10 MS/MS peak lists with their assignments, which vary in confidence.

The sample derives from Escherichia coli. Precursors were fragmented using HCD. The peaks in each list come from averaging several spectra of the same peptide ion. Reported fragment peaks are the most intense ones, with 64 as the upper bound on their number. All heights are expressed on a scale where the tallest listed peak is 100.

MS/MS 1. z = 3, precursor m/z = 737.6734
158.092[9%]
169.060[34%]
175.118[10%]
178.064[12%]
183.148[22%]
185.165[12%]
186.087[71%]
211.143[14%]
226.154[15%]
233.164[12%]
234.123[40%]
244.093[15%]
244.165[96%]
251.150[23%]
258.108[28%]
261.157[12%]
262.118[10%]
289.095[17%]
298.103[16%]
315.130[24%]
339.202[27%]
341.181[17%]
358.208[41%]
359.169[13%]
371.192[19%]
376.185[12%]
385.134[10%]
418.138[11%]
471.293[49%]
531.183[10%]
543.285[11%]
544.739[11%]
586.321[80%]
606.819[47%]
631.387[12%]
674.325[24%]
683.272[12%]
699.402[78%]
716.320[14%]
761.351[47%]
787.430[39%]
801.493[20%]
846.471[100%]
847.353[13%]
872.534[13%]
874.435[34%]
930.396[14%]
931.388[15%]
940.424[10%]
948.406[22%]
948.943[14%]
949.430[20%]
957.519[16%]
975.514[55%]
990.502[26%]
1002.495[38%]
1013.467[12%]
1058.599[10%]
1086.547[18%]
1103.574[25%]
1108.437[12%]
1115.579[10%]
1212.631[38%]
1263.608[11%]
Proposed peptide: ANESAKDMTC[+57.0215]QEFIDLNPK (near certain)
Annotated peaks:
* 846.471 = y7
* 244.165 = y2
* 586.321 = y5
* 699.402 = y6
* 186.087 = b2
* 975.514 = y8
* 471.293 = y4
* 358.208 = y3
* 169.060 = b2-NH3
* 258.108 = int QE
* 1103.574 = y9
* 315.130 = b3
* 948.406 = b9
* 949.430 = y16(2+) isotope
* 1086.547 = y9-NH3
* 289.095 = int C[+57.0215]Q
* 341.181 = y3-NH3
* 298.103 = b3-NH3
* 226.154 = y2-H2O
* 931.388 = b9-NH3
* 244.093 = int NE
* 930.396 = b9-H2O
* 948.943 = y16(2+)
* 716.320 = b7
* 847.353 = b8
* 233.164 = int FI-CO
* 683.272 = b12(2+)
* 1108.437 = b10
* 376.185 = int FID
* 1013.467 = y17(2+)
* 261.157 = int FI
* 543.285 = y9-H2O(2+)
* 418.138 = int C[+57.0215]QE
* 1263.608 = y10
* 940.424 = y16-NH3(2+)
* 385.134 = b4-NH3
* 158.092 = a2

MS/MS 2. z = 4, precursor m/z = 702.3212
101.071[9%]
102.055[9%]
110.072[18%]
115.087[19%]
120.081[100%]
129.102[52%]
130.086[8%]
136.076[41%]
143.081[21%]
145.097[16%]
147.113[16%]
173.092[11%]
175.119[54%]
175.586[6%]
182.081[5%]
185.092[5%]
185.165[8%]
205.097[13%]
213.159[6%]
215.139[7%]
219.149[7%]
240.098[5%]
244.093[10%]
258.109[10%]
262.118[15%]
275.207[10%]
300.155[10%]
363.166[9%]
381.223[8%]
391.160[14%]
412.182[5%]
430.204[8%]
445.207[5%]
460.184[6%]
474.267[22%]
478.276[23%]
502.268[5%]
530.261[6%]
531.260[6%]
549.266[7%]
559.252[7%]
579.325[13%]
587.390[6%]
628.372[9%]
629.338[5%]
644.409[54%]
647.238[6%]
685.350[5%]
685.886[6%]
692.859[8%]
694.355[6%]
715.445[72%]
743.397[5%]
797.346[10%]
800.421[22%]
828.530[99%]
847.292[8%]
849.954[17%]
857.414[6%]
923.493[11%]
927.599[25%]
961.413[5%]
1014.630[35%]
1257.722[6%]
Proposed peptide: AAN[+0.9840]PN[+0.9840]GFLVYFSDHGEEVYDTPPHK (very likely)
Annotated peaks:
* 120.081 = Imm-F
* 129.102 = y1-H2O
* 136.076 = Imm-Y
* 478.276 = y4
* 143.081 = b2
* 115.087 = a2
* 110.072 = Imm-H
* 147.113 = y1
* 579.325 = y5
* 258.109 = b3
* 797.346 = y14-NH3(2+)
* 102.055 = Imm-E
* 130.086 = y1-NH3
* 381.223 = y3
* 694.355 = y6
* 530.261 = int PN[+0.9840]GFL
* 857.414 = y7
* 240.098 = b3-H2O
* 629.338 = int PN[+0.9840]GFLV

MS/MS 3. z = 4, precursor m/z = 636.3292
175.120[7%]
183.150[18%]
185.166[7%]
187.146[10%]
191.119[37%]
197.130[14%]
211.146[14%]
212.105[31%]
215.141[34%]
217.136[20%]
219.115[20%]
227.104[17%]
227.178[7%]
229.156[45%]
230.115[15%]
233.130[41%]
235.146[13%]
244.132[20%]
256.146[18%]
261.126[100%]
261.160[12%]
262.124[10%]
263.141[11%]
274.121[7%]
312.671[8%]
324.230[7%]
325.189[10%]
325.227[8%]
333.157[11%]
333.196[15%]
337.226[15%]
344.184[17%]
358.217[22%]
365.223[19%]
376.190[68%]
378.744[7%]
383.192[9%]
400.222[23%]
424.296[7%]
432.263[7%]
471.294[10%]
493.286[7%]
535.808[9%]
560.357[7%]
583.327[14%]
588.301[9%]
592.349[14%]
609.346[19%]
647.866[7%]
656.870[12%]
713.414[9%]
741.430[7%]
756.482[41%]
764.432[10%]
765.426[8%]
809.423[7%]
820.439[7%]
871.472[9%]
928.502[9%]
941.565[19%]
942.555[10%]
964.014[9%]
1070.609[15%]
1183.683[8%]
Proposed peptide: AFNPWPMSWLEIEGQPVKVWK (near certain)
Annotated peaks:
* 756.482 = y6
* 191.119 = a2
* 219.115 = b2
* 941.565 = y8
* 333.196 = y2
* 1070.609 = y9
* 592.349 = y10(2+)
* 656.870 = y11(2+)
* 333.157 = b3
* 942.555 = y8 isotope
* 325.189 = int QPV
* 535.808 = y9(2+)
* 964.014 = y16(2+)
* 713.414 = y12(2+)
* 325.227 = int PVK
* 1183.683 = y10
* 647.866 = y11-H2O(2+)
* 560.357 = y4
* 378.744 = y6(2+)
* 432.263 = y3
* 424.296 = int PVKV

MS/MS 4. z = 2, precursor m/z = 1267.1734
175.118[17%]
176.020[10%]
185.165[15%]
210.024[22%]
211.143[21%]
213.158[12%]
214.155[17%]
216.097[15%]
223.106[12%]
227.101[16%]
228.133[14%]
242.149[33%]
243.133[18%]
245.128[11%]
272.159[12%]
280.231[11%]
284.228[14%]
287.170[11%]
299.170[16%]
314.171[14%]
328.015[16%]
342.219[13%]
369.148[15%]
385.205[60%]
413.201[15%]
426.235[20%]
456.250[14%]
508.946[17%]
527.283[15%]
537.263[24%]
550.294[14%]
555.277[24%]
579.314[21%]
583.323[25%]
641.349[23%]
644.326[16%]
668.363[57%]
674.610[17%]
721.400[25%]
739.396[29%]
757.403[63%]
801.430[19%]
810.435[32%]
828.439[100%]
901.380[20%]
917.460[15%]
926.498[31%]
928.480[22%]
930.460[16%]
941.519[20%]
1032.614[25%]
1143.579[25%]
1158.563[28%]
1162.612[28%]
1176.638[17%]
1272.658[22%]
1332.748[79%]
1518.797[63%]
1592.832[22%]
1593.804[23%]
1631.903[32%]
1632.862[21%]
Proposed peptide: AALESTLAAITESLKEGDAVQLVGF (very likely)
Annotated peaks:
* 828.439 = b9
* 757.403 = b8
* 385.205 = b4
* 668.363 = b7-H2O
* 810.435 = b9-H2O
* 739.396 = b8-H2O
* 1162.612 = y11
* 555.277 = b6-H2O
* 941.519 = b10
* 299.170 = int AVQ
* 314.171 = int ALE
* 223.106 = y2

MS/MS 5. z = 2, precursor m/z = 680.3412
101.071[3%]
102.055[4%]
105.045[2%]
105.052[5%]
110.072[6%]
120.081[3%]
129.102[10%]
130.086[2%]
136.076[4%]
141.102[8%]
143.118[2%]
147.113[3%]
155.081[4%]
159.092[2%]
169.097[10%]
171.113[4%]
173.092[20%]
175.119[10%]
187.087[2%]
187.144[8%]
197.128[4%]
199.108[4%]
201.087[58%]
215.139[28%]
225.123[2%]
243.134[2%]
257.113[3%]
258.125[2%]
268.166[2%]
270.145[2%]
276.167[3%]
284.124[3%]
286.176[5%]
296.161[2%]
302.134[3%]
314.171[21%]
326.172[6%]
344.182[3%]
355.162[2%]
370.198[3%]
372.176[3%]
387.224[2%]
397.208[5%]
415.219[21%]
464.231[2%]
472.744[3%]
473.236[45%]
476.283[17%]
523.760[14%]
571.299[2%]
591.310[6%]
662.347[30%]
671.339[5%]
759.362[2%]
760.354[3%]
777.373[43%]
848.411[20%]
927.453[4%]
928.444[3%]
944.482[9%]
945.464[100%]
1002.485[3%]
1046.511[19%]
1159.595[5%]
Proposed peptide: AEITPAN[+0.9840]ADTVTR (near certain)
Annotated peaks:
* 945.464 = y9
* 201.087 = b2
* 473.236 = y9(2+)
* 777.373 = y7
* 662.347 = y6
* 215.139 = int IT
* 314.171 = b3
* 415.219 = b4
* 848.411 = y8
* 173.092 = a2
* 1046.511 = y10
* 476.283 = y4
* 523.760 = y10(2+)
* 175.119 = y1
* 169.097 = int PA
* 141.102 = int PA-CO
* 187.144 = int IT-CO
* 591.310 = y5
* 326.172 = int EIT-H2O
* 671.339 = prec-H2O(2+)
* 286.176 = a3
* 397.208 = b4-H2O
* 1159.595 = y11
* 927.453 = y9-H2O
* 171.113 = int TP-CO
* 102.055 = Imm-E
* 197.128 = int IT-H2O
* 199.108 = int TP
* 284.124 = int PAN[+0.9840]
* 344.182 = int EIT
* 928.444 = y9-NH3
* 276.167 = y2
* 760.354 = y7-NH3
* 270.145 = int TPA
* 571.299 = y11-H2O(2+)
* 355.162 = int PAN[+0.9840]A
* 759.362 = y7-H2O
* 296.161 = b3-H2O
* 387.224 = a4
* 243.134 = int EI
* 464.231 = y9-H2O(2+)
* 225.123 = int EI-H2O

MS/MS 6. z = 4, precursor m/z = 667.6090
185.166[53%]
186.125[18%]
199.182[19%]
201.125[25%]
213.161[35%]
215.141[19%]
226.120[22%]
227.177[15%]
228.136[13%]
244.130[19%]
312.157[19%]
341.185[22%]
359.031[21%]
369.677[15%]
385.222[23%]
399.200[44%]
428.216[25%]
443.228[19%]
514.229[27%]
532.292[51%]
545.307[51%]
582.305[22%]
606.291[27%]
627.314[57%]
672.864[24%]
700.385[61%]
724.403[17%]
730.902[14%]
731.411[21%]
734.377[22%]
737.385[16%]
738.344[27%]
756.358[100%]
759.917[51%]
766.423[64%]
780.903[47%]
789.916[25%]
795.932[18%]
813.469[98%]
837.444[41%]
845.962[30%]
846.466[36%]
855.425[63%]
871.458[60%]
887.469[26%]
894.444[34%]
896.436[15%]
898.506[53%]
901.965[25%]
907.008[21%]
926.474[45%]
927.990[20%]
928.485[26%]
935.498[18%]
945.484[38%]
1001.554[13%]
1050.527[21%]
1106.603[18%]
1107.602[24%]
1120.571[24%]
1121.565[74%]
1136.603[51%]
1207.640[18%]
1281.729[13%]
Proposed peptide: AANKFPAIIYGGKEAPLAVELDHDK (near certain)
Annotated peaks:
* 756.358 = y6
* 813.469 = b8
* 766.423 = b15(2+)
* 855.425 = y7
* 700.385 = b7
* 627.314 = y5
* 532.292 = b5
* 545.307 = b10(2+)
* 1136.603 = y10
* 780.903 = y15-H2O(2+)
* 399.200 = y3
* 738.344 = y6-H2O
* 514.229 = y4
* 928.485 = y17(2+) isotope
* 428.216 = y7(2+)
* 789.916 = y15(2+)
* 385.222 = b4
* 731.411 = b14(2+) isotope
* 907.008 = b18(2+)
* 927.990 = y17(2+)
* 199.182 = int II-CO
* 244.130 = y2-H2O
* 1207.640 = y11
* 186.125 = int GK
* 369.677 = y6-H2O(2+)
* 227.177 = int II
* 730.902 = b14(2+)

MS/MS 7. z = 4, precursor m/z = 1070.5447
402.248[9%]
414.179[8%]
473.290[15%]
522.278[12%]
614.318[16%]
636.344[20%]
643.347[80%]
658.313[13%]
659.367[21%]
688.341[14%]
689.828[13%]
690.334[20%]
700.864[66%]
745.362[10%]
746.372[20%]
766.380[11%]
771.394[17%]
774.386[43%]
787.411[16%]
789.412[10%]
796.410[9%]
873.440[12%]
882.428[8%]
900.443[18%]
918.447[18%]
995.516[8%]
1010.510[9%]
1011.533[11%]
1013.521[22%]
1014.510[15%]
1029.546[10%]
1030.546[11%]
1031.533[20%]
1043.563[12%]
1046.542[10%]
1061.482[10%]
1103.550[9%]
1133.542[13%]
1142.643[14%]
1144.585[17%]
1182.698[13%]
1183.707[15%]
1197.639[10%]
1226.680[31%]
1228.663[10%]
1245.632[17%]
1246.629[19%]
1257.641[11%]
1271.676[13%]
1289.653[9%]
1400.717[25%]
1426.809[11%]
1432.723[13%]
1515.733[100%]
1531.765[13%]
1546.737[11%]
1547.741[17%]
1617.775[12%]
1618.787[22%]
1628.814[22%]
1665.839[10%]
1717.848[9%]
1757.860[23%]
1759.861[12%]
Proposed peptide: AEIDQVKAGVWPLEDNPLVNAPHIQSELVAEWAHPYSR (toss-up)
Annotated peaks:
* 522.278 = y4
* 766.380 = b7-H2O
* 1257.641 = y22(2+)
* 1011.533 = b10
* 1197.639 = b11
* 1029.546 = b19-NH3(2+)
* 1010.510 = y17(2+)

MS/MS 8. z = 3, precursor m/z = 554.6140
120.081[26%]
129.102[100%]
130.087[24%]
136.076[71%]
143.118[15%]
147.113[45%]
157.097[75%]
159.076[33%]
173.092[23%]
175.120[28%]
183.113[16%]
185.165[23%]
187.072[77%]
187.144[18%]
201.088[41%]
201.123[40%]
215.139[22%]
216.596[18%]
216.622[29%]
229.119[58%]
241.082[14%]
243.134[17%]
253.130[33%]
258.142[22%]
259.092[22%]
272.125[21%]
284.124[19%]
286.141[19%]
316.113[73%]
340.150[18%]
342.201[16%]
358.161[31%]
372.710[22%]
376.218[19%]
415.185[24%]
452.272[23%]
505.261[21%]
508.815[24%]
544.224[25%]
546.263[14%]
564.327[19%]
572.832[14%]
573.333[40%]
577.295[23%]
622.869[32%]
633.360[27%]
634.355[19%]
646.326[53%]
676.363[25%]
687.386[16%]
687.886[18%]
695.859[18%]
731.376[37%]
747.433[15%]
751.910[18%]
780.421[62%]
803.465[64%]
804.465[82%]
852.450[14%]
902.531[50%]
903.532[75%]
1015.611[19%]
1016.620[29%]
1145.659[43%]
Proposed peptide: AEAVSIMTDAVRQDR (very likely)
Annotated peaks:
* 646.326 = y11(2+)
* 201.088 = b2
* 731.376 = y13(2+)
* 175.120 = y1
* 173.092 = a2
* 372.710 = y6(2+)
* 272.125 = b3
* 695.859 = y12(2+)
* 546.263 = y9(2+)

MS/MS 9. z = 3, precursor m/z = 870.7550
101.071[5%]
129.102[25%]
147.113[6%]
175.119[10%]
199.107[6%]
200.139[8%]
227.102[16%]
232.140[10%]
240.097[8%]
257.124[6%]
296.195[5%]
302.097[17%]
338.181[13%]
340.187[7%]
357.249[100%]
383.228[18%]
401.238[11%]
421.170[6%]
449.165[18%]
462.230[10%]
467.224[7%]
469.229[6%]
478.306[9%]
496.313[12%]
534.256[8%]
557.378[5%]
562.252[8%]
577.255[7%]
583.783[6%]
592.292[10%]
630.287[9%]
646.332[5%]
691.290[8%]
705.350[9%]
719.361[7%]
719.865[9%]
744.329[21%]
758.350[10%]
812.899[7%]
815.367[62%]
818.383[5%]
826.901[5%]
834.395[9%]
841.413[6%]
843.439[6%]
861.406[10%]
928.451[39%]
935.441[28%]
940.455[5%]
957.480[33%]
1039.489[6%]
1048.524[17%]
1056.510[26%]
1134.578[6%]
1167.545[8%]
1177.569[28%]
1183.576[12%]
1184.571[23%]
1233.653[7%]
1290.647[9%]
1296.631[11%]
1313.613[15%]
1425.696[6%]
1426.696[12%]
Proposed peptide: AKPIM[+15.9949]SQAN[+0.9840]PELEQQIANYEYR (near certain)
Annotated peaks:
* 815.367 = y6
* 928.451 = y7
* 1056.510 = y8
* 744.329 = y5
* 1313.613 = y10
* 338.181 = y2
* 1426.696 = b13
* 462.230 = int IANY
* 175.119 = y1
* 630.287 = y4
* 200.139 = b2
* 340.187 = int PEL
* 1233.653 = b12-CH4SO
* 467.224 = y3
* 843.439 = b8
* 469.229 = int PELE
* 583.783 = b11-H2O(2+)
* 1039.489 = y8-NH3
* 818.383 = y13-NH3(2+)
* 101.071 = Imm-Q
* 940.455 = b9-H2O
* 826.901 = y13(2+)

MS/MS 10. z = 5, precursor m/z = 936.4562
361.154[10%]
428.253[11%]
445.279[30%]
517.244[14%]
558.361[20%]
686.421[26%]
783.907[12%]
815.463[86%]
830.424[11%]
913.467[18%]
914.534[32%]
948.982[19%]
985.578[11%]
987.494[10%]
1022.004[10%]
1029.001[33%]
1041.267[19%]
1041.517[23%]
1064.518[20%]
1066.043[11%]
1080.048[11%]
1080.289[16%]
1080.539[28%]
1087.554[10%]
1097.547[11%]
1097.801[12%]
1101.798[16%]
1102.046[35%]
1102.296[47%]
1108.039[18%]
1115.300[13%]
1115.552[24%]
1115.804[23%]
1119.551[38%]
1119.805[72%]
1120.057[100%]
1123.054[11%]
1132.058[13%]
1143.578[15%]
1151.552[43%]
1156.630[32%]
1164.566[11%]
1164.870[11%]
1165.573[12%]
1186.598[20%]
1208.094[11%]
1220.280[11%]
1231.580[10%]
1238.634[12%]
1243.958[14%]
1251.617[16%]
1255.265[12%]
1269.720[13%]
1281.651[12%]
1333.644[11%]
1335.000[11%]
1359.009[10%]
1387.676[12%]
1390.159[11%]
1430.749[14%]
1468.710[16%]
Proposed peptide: AMASGVSAC[+57.0215]LATPFKIHGVN[+0.9840]YSISSAC[+57.0215]ATSAHC[+57.0215]IGNAVEQIQLGK (very likely)
Annotated peaks:
* 815.463 = y7
* 1151.552 = y22(2+)
* 1029.001 = y19(2+)
* 1156.630 = y11
* 914.534 = y8
* 445.279 = y4
* 686.421 = y6
* 558.361 = y5
* 1064.518 = y20(2+)
* 948.982 = y18(2+)
* 913.467 = y17(2+)
* 1108.039 = y21(2+)
* 1251.617 = y24(2+)
* 1468.710 = y28(2+)
* 517.244 = b6
* 1269.720 = y12
* 783.907 = y14(2+)
* 1208.094 = y23(2+)
* 985.578 = y9
* 428.253 = y4-NH3
* 361.154 = b4
* 1359.009 = y38(3+)